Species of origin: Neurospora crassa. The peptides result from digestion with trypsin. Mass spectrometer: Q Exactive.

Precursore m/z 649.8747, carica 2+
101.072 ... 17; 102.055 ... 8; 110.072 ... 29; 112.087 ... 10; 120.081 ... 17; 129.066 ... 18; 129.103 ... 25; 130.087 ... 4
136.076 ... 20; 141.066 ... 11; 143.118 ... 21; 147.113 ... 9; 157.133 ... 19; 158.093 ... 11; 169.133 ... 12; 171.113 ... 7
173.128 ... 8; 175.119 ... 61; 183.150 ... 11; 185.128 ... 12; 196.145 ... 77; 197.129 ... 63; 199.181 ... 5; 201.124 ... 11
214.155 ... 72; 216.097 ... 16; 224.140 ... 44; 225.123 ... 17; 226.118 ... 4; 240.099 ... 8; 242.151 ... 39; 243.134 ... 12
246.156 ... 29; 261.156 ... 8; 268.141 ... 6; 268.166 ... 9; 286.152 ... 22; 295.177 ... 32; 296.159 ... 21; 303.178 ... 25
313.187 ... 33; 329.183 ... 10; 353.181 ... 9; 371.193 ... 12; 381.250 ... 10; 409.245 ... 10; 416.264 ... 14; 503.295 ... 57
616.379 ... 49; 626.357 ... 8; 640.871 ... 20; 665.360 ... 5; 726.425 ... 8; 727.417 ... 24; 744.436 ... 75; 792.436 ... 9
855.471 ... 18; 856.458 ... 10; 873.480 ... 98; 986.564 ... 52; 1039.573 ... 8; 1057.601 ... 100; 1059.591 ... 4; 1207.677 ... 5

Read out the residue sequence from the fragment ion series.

Neutral mass 1297.735 Da (precursor m/z 649.8747, 2+).

y series, reading in from the C-terminus, initial value water plus a proton (19.018):
y1 175.119: +156.101 = R
y2 303.178: +128.059 = Q
y3 416.264: +113.086 = L/I
y4 503.295: +87.031 = S
y5 616.379: +113.084 = L/I
y6 744.436: +128.057 = Q
y7 873.480: +129.044 = E
y8 986.564: +113.084 = L/I
y9 1057.601: +71.037 = A
From the last y ion to the intact peptide (MH+): 241.14 = perhaps L/I + Q (order unknown)

b ladder, starting at 1.007 for a proton, read from the N-terminus:
b2 242.151: +241.144 = perhaps L/I + Q (order unknown)
b3 313.187: +71.036 = A

Combined: (241.144 Da)ALEQLSLQR. These steps give only the mass of each gap. L = Leu or Ile.

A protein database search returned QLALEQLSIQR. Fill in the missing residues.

The gap of 241.144 is QL, calculated 241.143.
Total: 1297.735 Da calculated, 1297.735 Da from the precursor.

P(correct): 0.99
Peak annotations: 101.072 (a1); 102.055 (immonium E); 112.087 (immonium R-NH3); 157.133 (int(LA-CO)); 158.093 (y1-NH3); 173.128 (int(LS-CO)); 175.119 (y1); 185.128 (int(LA)); 201.124 (int(LS)); 214.155 (a2); 224.140 (b2-H2O); 225.123 (b2-NH3); 242.151 (b2); 243.134 (int(LE)); 286.152 (y2-NH3); 295.177 (b3-H2O); 296.159 (b3-NH3); 303.178 (y2); 313.187 (b3); 329.183 (int(QLS)); 353.181 (int(LEQ-H2O)); 371.193 (int(LEQ)); 409.245 (b4-NH3); 416.264 (y3); 503.295 (y4); 616.379 (y5); 640.871 (precursor-H2O(2+)); 665.360 (b6-H2O); 726.425 (y6-H2O); 727.417 (y6-NH3); 744.436 (y6); 855.471 (y7-H2O); 856.458 (y7-NH3); 873.480 (y7); 986.564 (y8); 1057.601 (y9)